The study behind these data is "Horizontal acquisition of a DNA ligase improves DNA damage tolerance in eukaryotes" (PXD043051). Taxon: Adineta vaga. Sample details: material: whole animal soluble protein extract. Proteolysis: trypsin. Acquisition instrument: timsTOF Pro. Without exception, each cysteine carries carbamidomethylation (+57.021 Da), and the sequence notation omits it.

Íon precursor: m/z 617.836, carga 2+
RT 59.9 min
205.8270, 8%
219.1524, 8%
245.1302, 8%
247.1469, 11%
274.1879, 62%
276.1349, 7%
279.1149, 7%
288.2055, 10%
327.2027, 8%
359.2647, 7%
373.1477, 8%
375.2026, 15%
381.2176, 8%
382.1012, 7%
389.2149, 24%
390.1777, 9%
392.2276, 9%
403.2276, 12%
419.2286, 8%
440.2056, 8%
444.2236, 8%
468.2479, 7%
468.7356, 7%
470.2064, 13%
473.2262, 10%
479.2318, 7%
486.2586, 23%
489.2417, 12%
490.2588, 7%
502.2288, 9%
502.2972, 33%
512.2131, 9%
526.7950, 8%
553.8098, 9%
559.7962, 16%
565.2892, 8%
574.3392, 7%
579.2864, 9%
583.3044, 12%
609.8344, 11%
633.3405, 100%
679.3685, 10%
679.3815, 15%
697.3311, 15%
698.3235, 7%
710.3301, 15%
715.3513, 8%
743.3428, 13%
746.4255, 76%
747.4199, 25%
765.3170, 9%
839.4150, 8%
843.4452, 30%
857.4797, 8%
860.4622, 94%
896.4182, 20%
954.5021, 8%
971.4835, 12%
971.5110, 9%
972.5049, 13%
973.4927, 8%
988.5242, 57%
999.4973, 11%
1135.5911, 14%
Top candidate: VFQNIMIDVR (near certain, 99%)
Formula: C55H91N15O15S; Calculated mass: 1233.6540 Da; Share of listed intensity explained: 57%; Bond coverage: 8 of 9; Order not shown by the fragments: V9-R10
Fragment matches:
| m/z | ion |
|---|---|
| 219.1524 | a2+ |
| 245.1302 | int. IM |
| 247.1469 | b2+ |
| 274.1879 | y2+ |
| 276.1349 | int. FQ |
| 375.2026 | b3+ |
| 389.2149 | y3+ |
| 390.1777 | int. FQN |
| 486.2586 | y8-NH3++ |
| 489.2417 | b4+ |
| 502.2972 | y4+ |
| 633.3405 | y5+ |
| 715.3513 | b6-H2O+ |
| 746.4255 | y6+ |
| 843.4452 | y7-NH3+ |
| 860.4622 | y7+ |
| 971.5110 | y8-NH3+ |
| 988.5242 | y8+ |
| 1135.5911 | y9+ |